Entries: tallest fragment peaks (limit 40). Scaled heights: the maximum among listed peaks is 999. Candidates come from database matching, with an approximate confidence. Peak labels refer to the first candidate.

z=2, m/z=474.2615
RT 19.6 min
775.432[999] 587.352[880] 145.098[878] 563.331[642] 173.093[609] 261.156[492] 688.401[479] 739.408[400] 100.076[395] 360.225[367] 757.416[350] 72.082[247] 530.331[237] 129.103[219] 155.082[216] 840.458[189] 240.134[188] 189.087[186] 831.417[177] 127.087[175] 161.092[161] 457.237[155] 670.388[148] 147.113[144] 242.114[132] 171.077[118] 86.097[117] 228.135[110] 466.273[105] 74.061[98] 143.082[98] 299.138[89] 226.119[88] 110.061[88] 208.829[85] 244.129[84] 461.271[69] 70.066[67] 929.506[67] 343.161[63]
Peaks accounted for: 72.082 Imm-V, 74.061 Imm-T, 86.097 Imm-L/I, 129.103 y(1)-H2O, 145.098 a(2), 147.113 y(1), 155.082 b(2)-H2O, 161.092 int(TS-CO), 171.077 int(TS-H2O), 173.093 b(2), 189.087 int(TS), 228.135 int(GGI), 242.114 b(3)-H2O, 244.129 y(2)-NH3, 261.156 y(2), 343.161 b(4)-H2O, 360.225 y(3), 530.331 y(5), 587.352 y(6), 670.388 y(7)-H2O, 688.401 y(7), 757.416 y(8)-H2O, 775.432 y(8)
Call: ATSTGGIVNK 99%
Modified residues: none
Chemical formula: C39H70N12O15
Precursor mass error: +0.1 ppm
Explained intensity: 70%
Backbone bonds with an ion: 7 of 9
Source protein: Isoaspartyl peptidase/L-asparaginase (ASRGL1, Q7L266)
Position in protein: 183-192
Taxon: Homo sapiens
Measured neutral mass: 946.508 Da
Order not fixed by the main ion series: A1-T2, G6-I7

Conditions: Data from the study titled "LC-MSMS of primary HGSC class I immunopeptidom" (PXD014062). The sample originates from Homo sapiens. Experimental condition: material: ovarian tumor tissue; clinical group: high-grade serous ovarian carcinoma; extract: MHC class I immunoprecipitated peptides (W6/32). No enzymatic digestion preceded the measurement of these peptides. Measurements were performed with Q Exactive HF as the instrument.